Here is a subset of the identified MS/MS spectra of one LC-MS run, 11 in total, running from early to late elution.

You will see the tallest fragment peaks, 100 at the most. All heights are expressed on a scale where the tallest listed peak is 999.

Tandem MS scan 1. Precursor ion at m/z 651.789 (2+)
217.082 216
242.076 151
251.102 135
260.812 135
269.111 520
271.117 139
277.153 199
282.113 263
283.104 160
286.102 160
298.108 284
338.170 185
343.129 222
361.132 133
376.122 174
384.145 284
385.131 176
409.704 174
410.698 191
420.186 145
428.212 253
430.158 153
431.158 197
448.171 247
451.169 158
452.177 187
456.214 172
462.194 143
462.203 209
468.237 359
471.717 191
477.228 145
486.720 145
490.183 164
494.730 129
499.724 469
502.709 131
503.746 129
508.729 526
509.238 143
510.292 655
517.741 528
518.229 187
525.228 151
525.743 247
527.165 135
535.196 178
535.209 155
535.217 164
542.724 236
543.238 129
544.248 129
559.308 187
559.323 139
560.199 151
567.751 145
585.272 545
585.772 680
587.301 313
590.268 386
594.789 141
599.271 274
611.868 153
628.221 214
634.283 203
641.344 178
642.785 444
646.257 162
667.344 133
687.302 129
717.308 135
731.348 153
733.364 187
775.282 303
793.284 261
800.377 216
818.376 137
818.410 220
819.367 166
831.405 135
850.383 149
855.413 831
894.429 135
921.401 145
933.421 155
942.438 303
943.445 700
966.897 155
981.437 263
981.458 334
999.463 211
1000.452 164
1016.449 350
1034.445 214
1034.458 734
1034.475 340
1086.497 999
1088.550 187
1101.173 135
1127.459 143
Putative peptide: TDSGSSEEKLYS
P(correct): 0.99
Runners-up: none found
Monoisotopic mass: 1301.5623 Da | From protein: Osteopontin (Spp1, P10923)
Assignments: {"b2": 217.082, "y2-H2O": 251.102, "y2": 269.111, "b3-H2O": 286.102, "b4-H2O": 343.129, "b4": 361.132, "y7^2": 428.212, "b5-H2O": 430.158, "b5": 448.171, "y8^2": 471.717, "b10-H2O^2": 508.729, "y4": 510.292, "b10^2": 517.741, "b6": 535.196, "b11-H2O^2": 590.268, "b11^2": 599.271, "parent-H2O^2": 642.785, "b8-H2O": 775.282, "b8": 793.284, "y7": 855.413, "y8": 942.438, "y9-H2O": 981.458, "y9": 999.463, "b10-H2O": 1016.449, "b10": 1034.458, "y10": 1086.497}

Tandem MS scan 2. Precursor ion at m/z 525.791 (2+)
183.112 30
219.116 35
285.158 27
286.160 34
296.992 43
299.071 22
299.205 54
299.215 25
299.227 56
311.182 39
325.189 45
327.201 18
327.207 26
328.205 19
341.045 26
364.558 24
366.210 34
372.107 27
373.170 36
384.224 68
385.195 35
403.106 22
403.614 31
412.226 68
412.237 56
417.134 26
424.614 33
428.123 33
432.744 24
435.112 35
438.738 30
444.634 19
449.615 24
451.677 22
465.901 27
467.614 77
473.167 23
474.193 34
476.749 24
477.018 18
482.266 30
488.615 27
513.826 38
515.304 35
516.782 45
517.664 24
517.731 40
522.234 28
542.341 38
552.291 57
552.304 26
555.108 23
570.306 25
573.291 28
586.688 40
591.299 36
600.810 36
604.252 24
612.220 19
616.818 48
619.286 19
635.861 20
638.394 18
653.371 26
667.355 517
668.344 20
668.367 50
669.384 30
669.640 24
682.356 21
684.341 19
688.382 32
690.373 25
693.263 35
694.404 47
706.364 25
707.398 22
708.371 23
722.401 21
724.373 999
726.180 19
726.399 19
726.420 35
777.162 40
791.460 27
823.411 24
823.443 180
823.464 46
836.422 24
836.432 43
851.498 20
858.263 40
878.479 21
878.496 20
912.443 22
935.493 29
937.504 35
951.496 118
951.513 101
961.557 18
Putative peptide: VGAVGPRGPSGP
P(correct): 0.99
Runners-up: none found
Monoisotopic mass: 1049.5618 Da | From protein: Collagen alpha-2(I) chain (Col1a2, Q01149)
Assignments: {"int GAVG": 285.158, "a4": 299.205, "int GPR": 311.182, "int AVGP": 325.189, "b4": 327.201, "b5-H2O": 366.210, "b5": 384.224, "y9^2": 412.226, "y10-H2O^2": 438.738, "parent-H2O^2": 516.782, "y6-H2O": 552.291, "y6": 570.306, "y7": 667.355, "b8": 694.404, "y8-H2O": 706.364, "y8": 724.373, "b9": 791.460, "y9": 823.443, "b10": 878.479, "b11": 935.493, "y11": 951.496}

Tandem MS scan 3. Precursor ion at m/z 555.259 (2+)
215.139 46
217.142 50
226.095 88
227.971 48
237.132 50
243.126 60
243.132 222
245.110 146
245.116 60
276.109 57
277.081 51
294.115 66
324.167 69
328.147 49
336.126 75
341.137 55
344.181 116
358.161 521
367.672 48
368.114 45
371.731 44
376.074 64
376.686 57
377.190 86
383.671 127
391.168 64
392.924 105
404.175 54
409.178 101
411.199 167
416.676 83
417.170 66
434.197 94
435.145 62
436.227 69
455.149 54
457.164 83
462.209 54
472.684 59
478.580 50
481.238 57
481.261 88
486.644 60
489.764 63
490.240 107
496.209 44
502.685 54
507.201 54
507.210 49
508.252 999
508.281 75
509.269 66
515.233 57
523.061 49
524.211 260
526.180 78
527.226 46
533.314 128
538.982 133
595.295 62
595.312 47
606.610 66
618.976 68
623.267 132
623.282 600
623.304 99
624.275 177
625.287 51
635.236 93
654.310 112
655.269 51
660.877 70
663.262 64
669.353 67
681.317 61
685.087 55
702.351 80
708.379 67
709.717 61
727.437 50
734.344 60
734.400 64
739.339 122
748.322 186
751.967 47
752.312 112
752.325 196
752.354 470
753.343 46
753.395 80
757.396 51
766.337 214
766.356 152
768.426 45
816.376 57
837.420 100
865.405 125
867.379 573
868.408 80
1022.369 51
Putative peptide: IEDPSSHVPE
P(correct): 0.99
Runners-up: none found
Monoisotopic mass: 1108.5037 Da
Assignments: {"a2": 215.139, "b2": 243.132, "y2": 245.116, "int SHV": 324.167, "y3": 344.181, "b3": 358.161, "y7-H2O^2": 367.672, "y7^2": 376.686, "b7^2": 383.671, "int SSHV": 411.199, "y8^2": 434.197, "y4": 481.238, "int PSSHV": 508.252, "y7-H2O": 734.344, "b7-H2O": 748.322, "y7": 752.354, "b7": 766.337, "b8": 865.405, "y8": 867.379}

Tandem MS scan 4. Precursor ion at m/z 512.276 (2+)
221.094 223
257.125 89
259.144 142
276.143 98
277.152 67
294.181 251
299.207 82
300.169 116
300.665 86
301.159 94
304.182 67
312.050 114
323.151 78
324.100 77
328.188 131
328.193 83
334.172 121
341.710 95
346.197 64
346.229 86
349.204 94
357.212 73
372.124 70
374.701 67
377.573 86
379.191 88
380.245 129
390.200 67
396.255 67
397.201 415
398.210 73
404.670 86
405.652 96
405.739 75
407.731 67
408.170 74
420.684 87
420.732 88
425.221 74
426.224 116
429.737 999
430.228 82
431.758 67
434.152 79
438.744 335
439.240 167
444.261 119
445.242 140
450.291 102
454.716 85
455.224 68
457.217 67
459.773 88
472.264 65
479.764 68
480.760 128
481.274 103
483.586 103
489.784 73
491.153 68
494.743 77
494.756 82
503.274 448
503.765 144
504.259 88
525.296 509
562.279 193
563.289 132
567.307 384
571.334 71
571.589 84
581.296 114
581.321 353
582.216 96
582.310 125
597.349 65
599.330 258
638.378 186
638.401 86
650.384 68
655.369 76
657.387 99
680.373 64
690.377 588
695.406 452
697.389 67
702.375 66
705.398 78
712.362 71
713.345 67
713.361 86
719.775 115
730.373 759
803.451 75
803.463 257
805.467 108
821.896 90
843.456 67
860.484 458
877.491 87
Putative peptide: YGIKHMKF
P(correct): 0.99
Runners-up: none found
Monoisotopic mass: 1022.5372 Da | From protein: GPI-anchor transamidase (Pigk, Q9CXY9)
Assignments: {"b2": 221.094, "y2-NH3": 277.152, "y2": 294.181, "int GIK": 299.207, "b5^2": 300.169, "b3": 334.172, "int KHM": 397.201, "b7-H2O^2": 420.732, "y3": 425.221, "b7^2": 429.737, "b4-H2O": 444.261, "b4-NH3": 445.242, "parent-H2O^2": 503.274, "parent-NH3^2": 503.765, "int KHMK": 525.296, "y4": 562.279, "a5": 571.334, "b5-H2O": 581.321, "b5-NH3": 582.310, "b5": 599.330, "y5": 690.377, "a6": 702.375, "b6-H2O": 712.362, "b6-NH3": 713.345, "b6": 730.373, "y6": 803.463, "y7-NH3": 843.456, "y7": 860.484}

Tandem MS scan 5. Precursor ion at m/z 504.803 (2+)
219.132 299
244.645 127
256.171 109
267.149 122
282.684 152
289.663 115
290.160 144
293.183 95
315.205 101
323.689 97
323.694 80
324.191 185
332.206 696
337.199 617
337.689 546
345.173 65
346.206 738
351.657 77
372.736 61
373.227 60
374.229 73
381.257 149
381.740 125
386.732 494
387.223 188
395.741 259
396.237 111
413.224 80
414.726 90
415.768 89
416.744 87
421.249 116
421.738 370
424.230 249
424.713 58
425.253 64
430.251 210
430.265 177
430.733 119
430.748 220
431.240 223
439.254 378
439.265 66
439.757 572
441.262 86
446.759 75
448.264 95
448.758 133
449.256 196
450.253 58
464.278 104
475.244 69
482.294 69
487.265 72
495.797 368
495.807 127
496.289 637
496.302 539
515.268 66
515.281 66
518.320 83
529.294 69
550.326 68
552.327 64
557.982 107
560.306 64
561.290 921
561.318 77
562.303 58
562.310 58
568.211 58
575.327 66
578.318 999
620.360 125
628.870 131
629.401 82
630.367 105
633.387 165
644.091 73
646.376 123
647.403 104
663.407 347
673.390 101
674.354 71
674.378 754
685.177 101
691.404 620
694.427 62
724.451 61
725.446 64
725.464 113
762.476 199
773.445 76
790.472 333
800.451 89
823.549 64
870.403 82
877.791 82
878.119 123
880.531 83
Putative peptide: QGVRHLVSL
P(correct): 0.99
Runners-up: none found
Monoisotopic mass: 1007.5876 Da | From protein: Dual specificity protein phosphatase 23 (Dusp23, Q6NT99)
Assignments: {"y2": 219.132, "b3-H2O": 267.149, "b5^2": 289.663, "b6-H2O^2": 337.199, "b6-NH3^2": 337.689, "b6^2": 346.206, "b7-H2O^2": 386.732, "b7-NH3^2": 387.223, "b7^2": 395.741, "b4-NH3": 424.230, "b8-H2O^2": 430.251, "b8-NH3^2": 430.748, "b8^2": 439.254, "b4": 441.262, "parent-H2O^2": 495.797, "parent-NH3^2": 496.289, "a5": 550.326, "b5-H2O": 560.306, "b5-NH3": 561.290, "b5": 578.318, "a6": 663.407, "b6-H2O": 673.390, "b6-NH3": 674.378, "b6": 691.404, "y6": 724.451, "a7": 762.476, "b7-NH3": 773.445, "b7": 790.472, "y8": 880.531}

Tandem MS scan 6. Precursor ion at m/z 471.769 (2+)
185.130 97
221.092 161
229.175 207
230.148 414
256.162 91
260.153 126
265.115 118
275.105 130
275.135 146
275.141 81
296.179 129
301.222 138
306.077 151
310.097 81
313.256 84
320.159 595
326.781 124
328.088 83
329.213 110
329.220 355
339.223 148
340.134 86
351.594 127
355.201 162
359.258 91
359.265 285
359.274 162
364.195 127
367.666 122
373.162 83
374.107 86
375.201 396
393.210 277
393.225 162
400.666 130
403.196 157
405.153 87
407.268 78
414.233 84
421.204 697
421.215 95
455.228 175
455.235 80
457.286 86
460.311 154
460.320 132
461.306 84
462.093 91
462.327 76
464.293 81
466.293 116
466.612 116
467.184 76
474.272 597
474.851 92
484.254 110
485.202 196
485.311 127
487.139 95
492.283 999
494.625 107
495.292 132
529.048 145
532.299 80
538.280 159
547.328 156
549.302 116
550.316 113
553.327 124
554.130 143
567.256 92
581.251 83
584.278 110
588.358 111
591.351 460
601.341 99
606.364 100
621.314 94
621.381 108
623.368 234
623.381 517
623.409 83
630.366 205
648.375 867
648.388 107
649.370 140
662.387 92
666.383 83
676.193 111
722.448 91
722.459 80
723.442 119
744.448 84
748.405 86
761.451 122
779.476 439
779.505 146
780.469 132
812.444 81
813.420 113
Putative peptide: YGVYTKVI
P(correct): 0.90
Runners-up: none found
Monoisotopic mass: 941.5222 Da | From protein: Mannan-binding lectin serine protease 2 (Masp2, Q91WP0)
Assignments: {"b2": 221.092, "b3": 320.159, "y3": 359.265, "y4": 460.311, "b5": 584.278, "y5": 623.381, "y6": 722.448, "y7-H2O": 761.451, "y7": 779.476}

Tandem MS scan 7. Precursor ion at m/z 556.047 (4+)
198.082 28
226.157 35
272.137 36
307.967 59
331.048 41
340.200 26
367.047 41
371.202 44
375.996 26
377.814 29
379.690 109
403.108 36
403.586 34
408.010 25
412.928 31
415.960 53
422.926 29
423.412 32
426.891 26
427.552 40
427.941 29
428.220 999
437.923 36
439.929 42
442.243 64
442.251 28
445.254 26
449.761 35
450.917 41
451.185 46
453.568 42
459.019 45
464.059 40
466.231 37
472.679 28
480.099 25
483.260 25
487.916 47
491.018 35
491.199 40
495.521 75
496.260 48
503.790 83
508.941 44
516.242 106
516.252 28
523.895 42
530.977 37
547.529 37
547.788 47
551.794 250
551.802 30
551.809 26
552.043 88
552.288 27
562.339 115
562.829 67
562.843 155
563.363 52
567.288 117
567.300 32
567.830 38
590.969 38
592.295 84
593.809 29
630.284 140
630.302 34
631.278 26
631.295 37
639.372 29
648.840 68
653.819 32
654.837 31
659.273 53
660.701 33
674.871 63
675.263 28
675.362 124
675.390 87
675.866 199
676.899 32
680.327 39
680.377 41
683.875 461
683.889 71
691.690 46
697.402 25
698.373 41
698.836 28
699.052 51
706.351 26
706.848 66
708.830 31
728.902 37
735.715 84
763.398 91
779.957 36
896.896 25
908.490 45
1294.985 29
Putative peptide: QDIRALLDIGRDPKNPRED
P(correct): 0.99
Runners-up: none found
Monoisotopic mass: 2220.1611 Da
Assignments: {"int PK": 226.157, "int RD": 272.137, "b6-H2O^2": 340.200, "y6^2": 379.690, "y7^2": 428.220, "int DIGR": 442.243, "y4": 516.242, "parent-NH3^4": 551.794, "parent-NH3^4 iso1": 552.043, "b5-NH3": 567.288, "y10^2": 592.295, "y5": 630.284, "y11^2": 648.840, "b12-H2O^2": 674.871, "b12-NH3^2": 675.362, "b12-NH3^2 iso1": 675.866, "b6-NH3": 680.377, "b12^2": 683.875, "b6": 697.402, "y18^3": 698.373, "y12^2": 706.351, "b8-NH3": 908.490}

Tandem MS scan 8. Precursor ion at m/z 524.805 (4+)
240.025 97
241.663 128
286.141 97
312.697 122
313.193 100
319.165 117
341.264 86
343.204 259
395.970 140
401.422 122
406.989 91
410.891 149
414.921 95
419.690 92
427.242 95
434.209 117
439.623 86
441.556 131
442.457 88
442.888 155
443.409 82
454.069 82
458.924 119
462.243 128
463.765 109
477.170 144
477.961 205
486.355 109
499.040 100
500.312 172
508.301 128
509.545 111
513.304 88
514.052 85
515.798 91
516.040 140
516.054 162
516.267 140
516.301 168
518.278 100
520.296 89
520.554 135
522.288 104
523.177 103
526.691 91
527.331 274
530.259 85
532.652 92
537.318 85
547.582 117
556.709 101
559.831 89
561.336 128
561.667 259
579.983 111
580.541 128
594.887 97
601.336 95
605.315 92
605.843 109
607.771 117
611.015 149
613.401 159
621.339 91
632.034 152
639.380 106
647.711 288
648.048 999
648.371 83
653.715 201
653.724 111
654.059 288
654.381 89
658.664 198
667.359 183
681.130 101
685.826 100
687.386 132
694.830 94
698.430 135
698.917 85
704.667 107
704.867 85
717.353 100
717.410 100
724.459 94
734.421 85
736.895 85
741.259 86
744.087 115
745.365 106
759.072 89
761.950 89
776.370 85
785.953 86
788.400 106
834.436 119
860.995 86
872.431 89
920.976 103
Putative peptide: SVRLAPVYQRLLERMKH
P(correct): 0.90
Runners-up: none found
Monoisotopic mass: 2095.1837 Da | From protein: Transforming growth factor-beta-induced protein ig-h3 (Tgfbi, P82198)
Assignments: {"b6^2": 312.697, "b3": 343.204, "y7^2": 463.765, "parent-H2O^4": 520.296, "parent-NH3^4": 520.554, "b5": 527.331, "b14^3": 561.336, "y9^2": 605.843, "b16^3": 647.711, "y10^2": 687.386, "b12^2": 698.917}

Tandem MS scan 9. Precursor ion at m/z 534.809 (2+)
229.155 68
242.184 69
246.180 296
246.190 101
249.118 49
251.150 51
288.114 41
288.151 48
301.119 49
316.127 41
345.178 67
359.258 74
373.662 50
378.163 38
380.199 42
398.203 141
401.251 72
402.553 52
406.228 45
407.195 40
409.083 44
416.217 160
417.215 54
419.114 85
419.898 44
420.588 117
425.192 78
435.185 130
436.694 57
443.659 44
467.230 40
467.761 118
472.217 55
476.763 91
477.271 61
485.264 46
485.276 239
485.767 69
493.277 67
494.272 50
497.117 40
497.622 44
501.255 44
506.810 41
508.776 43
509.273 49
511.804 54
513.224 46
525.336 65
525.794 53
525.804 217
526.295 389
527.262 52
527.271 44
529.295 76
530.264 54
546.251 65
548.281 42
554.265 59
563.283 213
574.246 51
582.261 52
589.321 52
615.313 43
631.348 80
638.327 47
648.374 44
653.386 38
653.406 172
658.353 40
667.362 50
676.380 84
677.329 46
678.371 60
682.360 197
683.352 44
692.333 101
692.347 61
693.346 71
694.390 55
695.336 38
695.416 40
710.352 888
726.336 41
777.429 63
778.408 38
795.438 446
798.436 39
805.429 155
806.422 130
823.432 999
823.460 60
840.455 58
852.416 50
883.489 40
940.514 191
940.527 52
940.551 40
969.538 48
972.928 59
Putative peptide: KGTEFFLKV
P(correct): 0.99
Runners-up: none found
Monoisotopic mass: 1067.6015 Da | From protein: Nucleus accumbens-associated protein 1 (Nacc1, Q7TSZ8)
Assignments: {"y2-NH3": 229.155, "y2": 246.180, "y3": 359.258, "int TEF": 378.163, "b4-H2O": 398.203, "b4": 416.217, "int GTEF": 435.185, "b8-NH3^2": 467.761, "parent-H2O^2": 525.804, "parent-NH3^2": 526.295, "b5-NH3": 546.251, "b5": 563.283, "y5": 653.406, "a6": 682.360, "b6-H2O": 692.347, "b6": 710.352, "a7": 795.438, "b7-H2O": 805.429, "b7-NH3": 806.422, "b7": 823.432, "y7": 883.489, "y8": 940.514}

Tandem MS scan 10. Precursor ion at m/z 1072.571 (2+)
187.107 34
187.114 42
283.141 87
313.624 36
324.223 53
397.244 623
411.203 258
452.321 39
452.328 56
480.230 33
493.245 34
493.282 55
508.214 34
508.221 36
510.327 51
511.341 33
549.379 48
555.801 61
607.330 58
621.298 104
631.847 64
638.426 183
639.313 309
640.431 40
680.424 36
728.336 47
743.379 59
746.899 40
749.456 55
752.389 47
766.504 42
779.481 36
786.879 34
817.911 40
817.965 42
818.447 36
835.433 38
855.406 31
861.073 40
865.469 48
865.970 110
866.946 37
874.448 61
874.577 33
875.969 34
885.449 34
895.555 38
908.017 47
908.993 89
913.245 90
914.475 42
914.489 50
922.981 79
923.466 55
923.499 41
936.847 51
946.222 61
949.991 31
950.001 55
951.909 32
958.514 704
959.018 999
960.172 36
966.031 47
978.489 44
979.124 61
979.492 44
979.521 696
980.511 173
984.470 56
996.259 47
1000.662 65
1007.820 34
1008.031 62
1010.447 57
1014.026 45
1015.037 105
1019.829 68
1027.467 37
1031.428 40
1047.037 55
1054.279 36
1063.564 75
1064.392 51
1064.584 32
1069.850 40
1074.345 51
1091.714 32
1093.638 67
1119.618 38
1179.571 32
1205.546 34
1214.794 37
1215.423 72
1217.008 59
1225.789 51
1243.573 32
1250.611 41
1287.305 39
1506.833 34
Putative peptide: DLPGQQPVSEQAQQKLPLPA
P(correct): 0.99
Runners-up: none found
Monoisotopic mass: 2143.1273 Da | From protein: Alpha-2-antiplasmin (Serpinf2, Q61247)
Assignments: {"y2": 187.107, "int PGQ": 283.141, "y4": 397.244, "int KLPL": 452.321, "b5-H2O": 493.245, "y5": 510.327, "b6-H2O": 621.298, "y6": 638.426, "b6": 639.313, "y7-NH3": 749.456, "b15^2": 817.911, "b8": 835.433, "b16^2": 874.448, "b17-NH3^2": 914.475, "b17^2": 922.981, "y18-NH3^2": 950.001, "y18^2": 958.514, "y18^2 iso1": 959.018, "b18^2": 979.521, "parent-H2O^2": 1063.564, "y10": 1093.638, "b11": 1179.571, "b12": 1250.611}

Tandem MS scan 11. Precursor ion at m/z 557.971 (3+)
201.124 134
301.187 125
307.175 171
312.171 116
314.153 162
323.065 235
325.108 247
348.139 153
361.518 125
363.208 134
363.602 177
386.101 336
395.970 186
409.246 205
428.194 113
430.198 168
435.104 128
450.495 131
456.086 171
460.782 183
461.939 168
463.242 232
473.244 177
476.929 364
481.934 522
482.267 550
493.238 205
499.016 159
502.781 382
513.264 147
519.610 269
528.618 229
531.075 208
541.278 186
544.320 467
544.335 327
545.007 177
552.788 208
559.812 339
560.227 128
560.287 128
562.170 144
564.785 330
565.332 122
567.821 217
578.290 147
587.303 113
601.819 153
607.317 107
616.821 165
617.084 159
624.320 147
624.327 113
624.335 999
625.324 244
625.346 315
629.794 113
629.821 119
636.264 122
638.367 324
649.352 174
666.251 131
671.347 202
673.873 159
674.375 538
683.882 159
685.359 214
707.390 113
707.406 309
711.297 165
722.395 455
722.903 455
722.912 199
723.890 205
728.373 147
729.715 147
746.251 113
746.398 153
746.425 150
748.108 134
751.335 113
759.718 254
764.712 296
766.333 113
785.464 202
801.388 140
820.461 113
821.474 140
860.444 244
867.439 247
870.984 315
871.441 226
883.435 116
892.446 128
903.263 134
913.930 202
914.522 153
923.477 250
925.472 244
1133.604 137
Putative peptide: DIPVNPLCIYRSPGK
P(correct): 0.90
Runners-up: none found
Monoisotopic mass: 1670.8814 Da | From protein: Antithrombin-III (Serpinc1, P32261)
Assignments: {"a2": 201.124, "y3": 301.187, "y13^3": 481.934, "y13^3 iso1": 482.267, "y5": 544.320, "y11^2": 624.335, "y12^2": 673.873, "y6": 707.390, "y13^2": 722.395, "y13^2 iso1": 722.903, "y7": 820.461, "y8": 923.477, "y10": 1133.604}

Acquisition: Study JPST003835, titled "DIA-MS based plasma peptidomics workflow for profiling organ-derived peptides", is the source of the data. Biological source: Mus musculus. Experimental condition: material: plasma; extract: endogenous peptide extract. Digestion enzyme: none used. For these measurements the instrument was timsTOF HT.